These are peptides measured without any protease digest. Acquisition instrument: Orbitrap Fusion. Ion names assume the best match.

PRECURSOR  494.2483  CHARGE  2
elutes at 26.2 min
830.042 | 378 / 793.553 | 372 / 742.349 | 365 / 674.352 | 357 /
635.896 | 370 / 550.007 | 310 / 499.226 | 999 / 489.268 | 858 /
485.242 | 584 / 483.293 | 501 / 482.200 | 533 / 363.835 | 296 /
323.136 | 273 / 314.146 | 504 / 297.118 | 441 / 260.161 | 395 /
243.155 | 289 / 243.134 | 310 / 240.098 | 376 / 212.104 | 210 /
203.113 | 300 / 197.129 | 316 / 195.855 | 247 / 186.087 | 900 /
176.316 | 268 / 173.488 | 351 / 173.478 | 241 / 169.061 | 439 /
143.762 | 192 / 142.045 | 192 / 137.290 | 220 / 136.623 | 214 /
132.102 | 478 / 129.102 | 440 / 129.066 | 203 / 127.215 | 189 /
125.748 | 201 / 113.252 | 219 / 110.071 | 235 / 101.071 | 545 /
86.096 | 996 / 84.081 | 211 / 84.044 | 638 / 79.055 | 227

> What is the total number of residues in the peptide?
9 residues.

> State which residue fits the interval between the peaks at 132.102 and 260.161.
The spacing of 128.059 matches glutamine (Q), whose residue mass is 128.059.

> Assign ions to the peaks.
Q-NH3 immonium = 84.04; L/I immonium = 86.10; Q immonium = 101.07; y1 = 132.10; b2-NH3 = 169.06; b2 = 186.09; y2-NH3 = 243.13; y2 = 260.16; b3-NH3 = 297.12; b3 = 314.15; b5-NH3 = 482.20; p-H2O++ = 485.24; y4 = 489.27; b5 = 499.23; y6 = 674.35

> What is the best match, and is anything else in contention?
GQQGQTQQI (prob. 0.99)

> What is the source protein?
Nuclear transcription factor Y subunit alpha (NFYA, P23511), residues 124 to 132.

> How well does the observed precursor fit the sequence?
Calculation gives m/z 494.2463, hence an error of +4.0 ppm.

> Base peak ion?
That peak, m/z 499.226, is b5: the first 5 residues (GQQGQ), charge 1+.

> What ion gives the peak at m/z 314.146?
m/z 314.146: b3, the first 3 residues (GQQ), charge 1+.